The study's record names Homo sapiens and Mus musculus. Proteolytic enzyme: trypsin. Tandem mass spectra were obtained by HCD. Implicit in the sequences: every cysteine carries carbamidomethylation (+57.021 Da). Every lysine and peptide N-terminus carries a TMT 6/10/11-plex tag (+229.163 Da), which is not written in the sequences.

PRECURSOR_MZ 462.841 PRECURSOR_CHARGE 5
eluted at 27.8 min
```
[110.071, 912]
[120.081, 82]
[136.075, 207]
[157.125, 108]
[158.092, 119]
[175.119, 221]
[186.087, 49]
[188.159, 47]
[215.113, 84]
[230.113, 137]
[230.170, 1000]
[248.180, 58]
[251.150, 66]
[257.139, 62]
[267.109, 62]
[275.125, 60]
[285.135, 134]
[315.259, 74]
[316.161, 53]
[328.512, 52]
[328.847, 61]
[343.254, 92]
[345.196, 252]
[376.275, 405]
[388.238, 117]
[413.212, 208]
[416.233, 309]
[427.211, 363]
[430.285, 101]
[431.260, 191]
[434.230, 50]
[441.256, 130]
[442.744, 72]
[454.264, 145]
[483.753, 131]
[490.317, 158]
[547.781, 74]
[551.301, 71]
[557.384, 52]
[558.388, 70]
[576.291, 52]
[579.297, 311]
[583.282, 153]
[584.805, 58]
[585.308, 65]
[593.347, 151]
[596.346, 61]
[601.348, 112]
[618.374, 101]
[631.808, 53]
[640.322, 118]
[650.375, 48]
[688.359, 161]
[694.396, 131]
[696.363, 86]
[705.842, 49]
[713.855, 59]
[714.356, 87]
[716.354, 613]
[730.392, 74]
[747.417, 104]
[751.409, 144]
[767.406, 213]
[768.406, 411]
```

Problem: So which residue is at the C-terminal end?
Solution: Residue: lysine (K).

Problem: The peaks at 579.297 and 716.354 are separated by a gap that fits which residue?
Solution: Gap: 137.057 | Match: histidine (H) | Residue mass: 137.059

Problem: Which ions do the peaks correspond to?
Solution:
y1 +K: 376.275
y2 +N: 490.317
y3 +Q: 618.374
y4 +E: 747.417
y5 2+ +H: 442.744
b1 +D: 345.196
b2 +A: 416.233
b3 +Y: 579.297
b4 +H: 716.354
b5 2+ +H: 427.211
b6 2+ +L: 483.753
b7 2+ +Q: 547.781
b8 2+ +G: 576.291
b9 2+ +Q: 640.322
b10 2+ +F: 713.855
y3-NH3: 601.348
y4-NH3: 730.392
y5-NH3 2+: 434.230
b9-NH3 2+: 631.808
a2: 388.238
a3: 551.301
a4: 688.359
internal-QG-CO: 158.092
internal-QG: 186.087
internal-HL: 251.150
internal-FH-CO: 257.139
internal-HE: 267.109
internal-HH: 275.125
internal-FH: 285.135
H immonium: 110.071
F immonium: 120.081
Y immonium: 136.075
tag ion: 230.170
b10 2+ 13C: 714.356

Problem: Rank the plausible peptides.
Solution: DAYHHLQGQFHEQNK (very high, 99%)